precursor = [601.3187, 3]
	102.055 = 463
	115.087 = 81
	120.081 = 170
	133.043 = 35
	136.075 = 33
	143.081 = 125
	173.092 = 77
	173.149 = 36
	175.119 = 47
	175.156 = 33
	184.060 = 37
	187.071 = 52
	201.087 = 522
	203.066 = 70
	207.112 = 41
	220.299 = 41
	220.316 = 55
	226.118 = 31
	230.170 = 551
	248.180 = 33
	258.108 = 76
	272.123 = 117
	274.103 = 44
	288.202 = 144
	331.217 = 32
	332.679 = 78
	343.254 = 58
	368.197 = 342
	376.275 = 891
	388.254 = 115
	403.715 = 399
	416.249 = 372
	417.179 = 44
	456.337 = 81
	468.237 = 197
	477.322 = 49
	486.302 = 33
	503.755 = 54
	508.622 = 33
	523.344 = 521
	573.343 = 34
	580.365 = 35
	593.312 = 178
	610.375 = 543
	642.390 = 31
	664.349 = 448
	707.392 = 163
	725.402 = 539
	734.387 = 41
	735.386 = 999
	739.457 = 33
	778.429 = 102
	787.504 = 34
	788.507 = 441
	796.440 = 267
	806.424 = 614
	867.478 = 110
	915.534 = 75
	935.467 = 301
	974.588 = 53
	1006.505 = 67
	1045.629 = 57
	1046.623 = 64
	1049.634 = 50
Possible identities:
1. [TMT6plex]-TFDAAAEAADSFK[TMT6plex]: 0.99
Formula: C75[13C]8H126N16[15N]2O26
Precursor mass error: +2.4 ppm
Matched intensity: 71%
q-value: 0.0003
Observed mass: 1800.934 Da
Order not fixed by the main ion series: F2-D3
Peak annotations: 102.055 immonium E, 115.087 int AA-CO, 120.081 immonium F, 143.081 int AA, 173.092 int AE-CO, 187.071 int DA, 201.087 int AE, 203.066 int DS, 230.170 tag ion, 258.108 int DAA, 272.123 int AAE, 274.103 int ADS, 331.217 b1, 376.275 y1, 523.344 y2, 593.312 b3, 610.375 y3, 664.349 b4, 707.392 y4-H2O, 725.402 y4, 735.386 b5, 778.429 y5-H2O, 796.440 y5, 806.424 b6, 867.478 y6, 935.467 b7, 1006.505 b8

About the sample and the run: Organism: Oceanidesulfovibrio marinus. Sample details: run type: fraction series; strain: CS1; material: cells. The digesting enzyme was trypsin. Fragment spectra were generated by HCD and measured on Q Exactive Plus.